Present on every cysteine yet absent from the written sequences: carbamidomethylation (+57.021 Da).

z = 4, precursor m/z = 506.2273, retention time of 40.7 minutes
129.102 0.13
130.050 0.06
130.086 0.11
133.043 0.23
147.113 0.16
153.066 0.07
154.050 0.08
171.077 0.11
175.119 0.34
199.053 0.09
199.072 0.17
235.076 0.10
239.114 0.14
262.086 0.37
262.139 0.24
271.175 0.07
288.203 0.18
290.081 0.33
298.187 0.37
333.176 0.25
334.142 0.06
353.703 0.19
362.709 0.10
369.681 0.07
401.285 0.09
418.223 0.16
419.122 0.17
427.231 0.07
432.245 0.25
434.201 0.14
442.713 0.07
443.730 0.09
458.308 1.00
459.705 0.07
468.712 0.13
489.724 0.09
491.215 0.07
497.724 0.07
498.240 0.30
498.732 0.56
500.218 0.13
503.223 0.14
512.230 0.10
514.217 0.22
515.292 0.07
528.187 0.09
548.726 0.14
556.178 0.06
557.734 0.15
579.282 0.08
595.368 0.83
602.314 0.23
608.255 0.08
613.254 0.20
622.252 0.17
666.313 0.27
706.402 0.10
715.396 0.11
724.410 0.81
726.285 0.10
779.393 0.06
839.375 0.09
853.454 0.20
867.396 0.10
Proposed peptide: HTVRDEECSELSM(+15.99)VADK - 99%
PTMs: oxidation on M13 | Monoisotopic mass: 2020.8830 Da | Precursor mass error: -1.4 ppm | Explained intensity: 34% | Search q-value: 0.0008
Identified fragments: 147.113 y1, 262.139 y2, 333.176 y3, 432.245 y4, 579.282 y5, 666.313 y6, 779.393 y7, 498.240 y9 2+, 239.114 b2, 369.681 b6 2+, 867.396 b7, 434.201 b7 2+, 514.217 b8 2+, 557.734 b9 2+, 622.252 b10 2+, 129.102 y1-H2O, 130.086 y1-NH3, 602.314 y6-CH4SO, 715.396 y7-CH4SO, 489.724 y9-NH3 2+, 548.726 b9-H2O 2+, 613.254 b10-H2O 2+, 334.142 int SM(+15.99)V, 419.122 int EEC, 133.043 imm. C(cam)

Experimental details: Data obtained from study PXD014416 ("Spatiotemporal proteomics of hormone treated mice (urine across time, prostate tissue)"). The origin of the sample is Mus musculus. Sample details: material: urine; treatment: untreated (before hormone pellet); time: 0 weeks. Digestion: trypsin. Acquisition: HCD on Q Exactive.